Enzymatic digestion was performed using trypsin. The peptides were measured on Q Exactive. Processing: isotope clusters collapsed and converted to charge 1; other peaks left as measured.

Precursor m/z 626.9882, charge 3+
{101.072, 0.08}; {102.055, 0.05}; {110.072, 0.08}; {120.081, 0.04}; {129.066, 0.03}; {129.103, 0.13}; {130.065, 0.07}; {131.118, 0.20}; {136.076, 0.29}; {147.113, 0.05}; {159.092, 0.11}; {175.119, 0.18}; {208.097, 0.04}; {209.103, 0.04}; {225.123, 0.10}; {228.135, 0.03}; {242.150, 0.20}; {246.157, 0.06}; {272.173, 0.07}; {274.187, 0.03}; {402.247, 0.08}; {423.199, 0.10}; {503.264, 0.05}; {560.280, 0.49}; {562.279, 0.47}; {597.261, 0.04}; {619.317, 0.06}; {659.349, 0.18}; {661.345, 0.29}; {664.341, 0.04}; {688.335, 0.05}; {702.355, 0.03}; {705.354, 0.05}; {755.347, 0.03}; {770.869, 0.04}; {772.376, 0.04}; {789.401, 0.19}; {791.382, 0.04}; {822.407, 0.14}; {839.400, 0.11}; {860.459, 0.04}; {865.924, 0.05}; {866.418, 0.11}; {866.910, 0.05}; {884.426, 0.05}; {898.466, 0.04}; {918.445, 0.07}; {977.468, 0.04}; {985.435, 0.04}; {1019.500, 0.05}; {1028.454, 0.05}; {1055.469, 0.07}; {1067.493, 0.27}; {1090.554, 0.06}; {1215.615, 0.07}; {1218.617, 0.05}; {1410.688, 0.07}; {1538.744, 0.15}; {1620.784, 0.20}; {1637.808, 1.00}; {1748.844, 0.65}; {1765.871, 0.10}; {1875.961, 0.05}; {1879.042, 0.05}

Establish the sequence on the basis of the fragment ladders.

Charge 3+ and m/z 626.9882 put the neutral mass of the precursor at 1877.943 Da.

Start at 19.018 (water plus a proton) and follow the y series from the C-terminus:
y1 175.119: +156.101 = R
y2 274.187: +99.068 = V
y3 402.247: +128.060 = Q
y4 562.279: +160.032 = C(+57.02)
y5 661.345: +99.066 = V
y6 789.401: +128.056 = Q
y7 918.445: +129.044 = E
y8 1019.500: +101.055 = T
y10 1215.615: +196.115 = a gap that fits P + V (order open)
y12 1538.744: +323.129 = a gap that fits H + W (order open)
y13 1637.808: +99.064 = V
y14 1765.871: +128.063 = Q
Interval from the last y ion to the full peptide (MH+): 113.08 = L/I

For the b series, read from the N-terminus and start from a proton (1.007):
b2 242.150: +241.143 = a gap that fits L/I + Q (order open)
b(n) 664.341: +422.191 = a stretch of undetermined residues
b(n) 860.459: +196.118 = a gap that fits P + V (order open)
b(n) 1090.554: +230.095 = a gap that fits E + T, or M + V (order open)
b(n) 1218.617: +128.063 = Q

Sequence with mass gaps: LQV[gap 323.129][gap 196.118]TEQVC(+57.02)QVR. I and L are not distinguished.

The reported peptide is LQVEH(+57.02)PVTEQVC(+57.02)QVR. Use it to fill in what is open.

Gap 323.129 -> EH(+57.02) (323.123)
Gap 196.118 -> PV (196.121)
Whole peptide: calculated 1877.942 Da, measured 1877.943.

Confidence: 90%
Peak annotations: Q immonium = 101.072 | E immonium = 102.055 | H immonium = 110.072 | y1 = 175.119 | b2-NH3 = 225.123 | int. QV = 228.135 | b2 = 242.150 | y2 = 274.187 | y3 = 402.247 | int. VEH(+57.02) = 423.199 | y4 = 562.279 | b11^2+ = 659.349 | y5 = 661.345 | b5 = 664.341 | y11^2+ = 705.354 | y6-NH3 = 772.376 | y6 = 789.401 | b7 = 860.459 | y7 = 918.445 | y8 = 1019.500 | b9 = 1090.554 | y10 = 1215.615 | b10 = 1218.617 | y12 = 1538.744 | y13-NH3 = 1620.784 | y13 = 1637.808 | y14-NH3 = 1748.844 | y14 = 1765.871